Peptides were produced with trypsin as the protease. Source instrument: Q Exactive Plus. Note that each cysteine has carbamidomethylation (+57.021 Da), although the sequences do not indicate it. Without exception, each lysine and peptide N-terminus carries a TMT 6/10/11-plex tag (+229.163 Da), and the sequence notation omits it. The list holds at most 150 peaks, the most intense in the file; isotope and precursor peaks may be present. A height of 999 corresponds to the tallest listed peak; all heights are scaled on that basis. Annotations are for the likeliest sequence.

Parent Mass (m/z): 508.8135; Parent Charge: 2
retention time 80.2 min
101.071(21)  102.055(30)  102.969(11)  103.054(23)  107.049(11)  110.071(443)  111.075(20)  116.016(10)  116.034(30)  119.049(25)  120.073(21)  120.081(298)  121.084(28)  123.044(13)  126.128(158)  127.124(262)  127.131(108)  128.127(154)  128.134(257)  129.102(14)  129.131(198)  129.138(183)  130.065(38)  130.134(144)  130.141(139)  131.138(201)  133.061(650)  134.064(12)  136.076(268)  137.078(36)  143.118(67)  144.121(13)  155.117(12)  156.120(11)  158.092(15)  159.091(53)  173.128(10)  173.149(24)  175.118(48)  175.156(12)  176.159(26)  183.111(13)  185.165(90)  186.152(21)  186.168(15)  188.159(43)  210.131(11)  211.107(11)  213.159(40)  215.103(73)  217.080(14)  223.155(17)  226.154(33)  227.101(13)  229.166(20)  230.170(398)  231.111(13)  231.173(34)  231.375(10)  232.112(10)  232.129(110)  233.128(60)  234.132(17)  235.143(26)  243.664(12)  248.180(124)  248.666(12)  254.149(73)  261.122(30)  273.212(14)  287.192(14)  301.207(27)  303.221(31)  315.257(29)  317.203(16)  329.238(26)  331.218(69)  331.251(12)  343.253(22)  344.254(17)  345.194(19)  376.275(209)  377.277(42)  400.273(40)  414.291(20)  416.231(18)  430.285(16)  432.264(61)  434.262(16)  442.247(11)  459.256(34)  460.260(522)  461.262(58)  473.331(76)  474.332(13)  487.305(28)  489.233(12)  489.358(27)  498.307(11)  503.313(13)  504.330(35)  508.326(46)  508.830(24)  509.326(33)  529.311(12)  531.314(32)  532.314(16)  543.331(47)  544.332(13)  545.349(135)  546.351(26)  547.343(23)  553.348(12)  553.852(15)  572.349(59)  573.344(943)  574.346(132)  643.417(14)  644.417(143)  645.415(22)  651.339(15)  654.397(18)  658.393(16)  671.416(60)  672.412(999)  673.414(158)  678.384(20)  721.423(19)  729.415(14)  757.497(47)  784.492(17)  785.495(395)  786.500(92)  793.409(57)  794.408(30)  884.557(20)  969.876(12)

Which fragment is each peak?
y1 +N 133.061 | y2 +V 232.129 | b1 +T 331.218 | b2 +E 460.260 | b3 +L 573.344 | b4 +V 672.412 | b5 +L 785.495 | b6 +V 884.557 | y1-NH3 116.034 | y2-NH3 215.103 | b2-H2O 442.247 | b4-H2O 654.397 | a1 303.221 | a2 432.264 | a3 545.349 | a4 644.417 | a5 757.497 | LV-CO internal 185.165 | LV internal 213.159 | imm. E 102.055 | intact tag 230.170 | reporter 126.128 | reporter 127.124 | reporter 127.131 | reporter 128.127 | reporter 128.134 | reporter 129.131 | reporter 129.138 | reporter 130.134 | reporter 130.141 | reporter 131.138 | y1 isotope 134.064 | LV-CO internal isotope 186.168 | intact tag isotope 231.173 | b2 isotope 461.262 | a3 isotope 546.351 | b3 isotope 574.346 | a4 isotope 645.415 | b4 isotope 673.414 | b5 isotope 786.500

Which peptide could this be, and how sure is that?
TELVLVN [95%]

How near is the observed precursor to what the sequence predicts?
Since the calculated m/z is 508.8131, the error works out to +0.8 ppm.

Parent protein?
Serpin A3-1 (SERPINA3-1, Q9TTE1), residues 197 to 203 (other genes whose proteins hold it: 6).

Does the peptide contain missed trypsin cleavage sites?
No missed cleavages.